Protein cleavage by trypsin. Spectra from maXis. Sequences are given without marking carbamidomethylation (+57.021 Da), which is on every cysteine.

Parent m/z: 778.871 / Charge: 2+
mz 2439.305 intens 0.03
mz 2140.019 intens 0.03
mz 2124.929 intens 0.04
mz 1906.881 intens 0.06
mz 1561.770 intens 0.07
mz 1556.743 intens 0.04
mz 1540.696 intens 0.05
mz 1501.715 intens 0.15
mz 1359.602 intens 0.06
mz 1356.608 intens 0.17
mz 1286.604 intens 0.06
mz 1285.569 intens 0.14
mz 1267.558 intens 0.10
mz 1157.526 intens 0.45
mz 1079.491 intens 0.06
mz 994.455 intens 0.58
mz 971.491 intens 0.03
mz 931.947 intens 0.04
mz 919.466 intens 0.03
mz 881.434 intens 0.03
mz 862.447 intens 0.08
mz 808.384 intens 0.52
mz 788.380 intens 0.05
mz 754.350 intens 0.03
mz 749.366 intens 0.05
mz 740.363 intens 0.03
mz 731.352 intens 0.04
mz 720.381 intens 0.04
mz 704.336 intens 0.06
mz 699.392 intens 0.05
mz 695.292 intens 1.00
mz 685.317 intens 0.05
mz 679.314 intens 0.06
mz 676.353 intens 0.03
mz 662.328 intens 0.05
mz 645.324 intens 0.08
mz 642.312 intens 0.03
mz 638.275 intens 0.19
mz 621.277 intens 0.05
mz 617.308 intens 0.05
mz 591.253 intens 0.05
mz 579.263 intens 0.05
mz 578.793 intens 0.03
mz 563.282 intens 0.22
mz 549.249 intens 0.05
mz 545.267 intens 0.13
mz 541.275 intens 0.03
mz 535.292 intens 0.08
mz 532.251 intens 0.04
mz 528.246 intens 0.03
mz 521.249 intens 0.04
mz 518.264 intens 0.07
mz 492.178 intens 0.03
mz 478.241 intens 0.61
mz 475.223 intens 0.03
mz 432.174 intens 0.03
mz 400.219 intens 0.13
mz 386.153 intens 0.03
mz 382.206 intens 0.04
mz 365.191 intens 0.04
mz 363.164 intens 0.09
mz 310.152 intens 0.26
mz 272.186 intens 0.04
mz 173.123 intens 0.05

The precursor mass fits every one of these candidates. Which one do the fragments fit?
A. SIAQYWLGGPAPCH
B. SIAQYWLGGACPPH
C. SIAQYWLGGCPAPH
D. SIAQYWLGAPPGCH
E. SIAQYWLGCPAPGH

The answer is E.

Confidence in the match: confident
Matched peaks: 310.152 y3; 478.241 y5; 638.275 y6; 695.292 y7; 808.384 y8; 994.455 y9; 1157.526 y10; 579.263 y10++; 1285.569 y11; 1356.608 y12; 400.219 b4; 563.282 b5; 749.366 b6; 862.447 b7; 919.466 b8; 1079.491 b9; 382.206 b4-H2O; 545.267 b5-H2O; 731.352 b6-H2O; 363.164 internal-AQY; 549.249 internal-AQYW